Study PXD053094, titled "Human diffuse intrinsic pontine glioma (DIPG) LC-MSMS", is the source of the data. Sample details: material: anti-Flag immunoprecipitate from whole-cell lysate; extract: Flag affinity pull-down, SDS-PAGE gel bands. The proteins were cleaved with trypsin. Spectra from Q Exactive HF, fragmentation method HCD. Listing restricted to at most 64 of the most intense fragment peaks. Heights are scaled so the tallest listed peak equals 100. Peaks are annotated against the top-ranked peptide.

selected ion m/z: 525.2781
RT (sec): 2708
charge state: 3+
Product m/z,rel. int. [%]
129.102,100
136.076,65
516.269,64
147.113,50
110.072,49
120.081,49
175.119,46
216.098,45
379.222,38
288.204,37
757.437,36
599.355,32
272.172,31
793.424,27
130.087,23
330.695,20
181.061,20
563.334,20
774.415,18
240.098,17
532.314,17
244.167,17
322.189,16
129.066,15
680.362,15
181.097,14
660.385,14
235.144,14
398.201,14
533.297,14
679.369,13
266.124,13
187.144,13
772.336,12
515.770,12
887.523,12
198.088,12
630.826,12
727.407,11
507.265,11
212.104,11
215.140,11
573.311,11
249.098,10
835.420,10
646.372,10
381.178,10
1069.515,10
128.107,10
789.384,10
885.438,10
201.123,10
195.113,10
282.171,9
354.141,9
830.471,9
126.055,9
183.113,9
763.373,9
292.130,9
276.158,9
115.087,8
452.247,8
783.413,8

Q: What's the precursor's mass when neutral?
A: The expression (m/z − 1.00728) × 3 evaluates to 1572.812 Da.

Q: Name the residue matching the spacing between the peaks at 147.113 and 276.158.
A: That is a gap of 129.045, so it matches glutamate (E) (residue mass 129.043).

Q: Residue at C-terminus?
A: Lysine, written K.

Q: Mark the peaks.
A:
  147.113 y1
  276.158 y2
  533.297 y4
  646.372 y5
  887.523 y8
  573.311 y11(2+)
  216.098 b2
  129.102 y1-H2O
  130.087 y1-NH3
  516.269 y4-NH3
  198.088 b2-H2O

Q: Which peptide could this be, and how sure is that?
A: SQVNGNSGALIKEEK - 99%

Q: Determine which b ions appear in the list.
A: b2.

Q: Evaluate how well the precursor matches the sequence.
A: The error is +1.1 ppm relative to the theoretical m/z of 525.2775.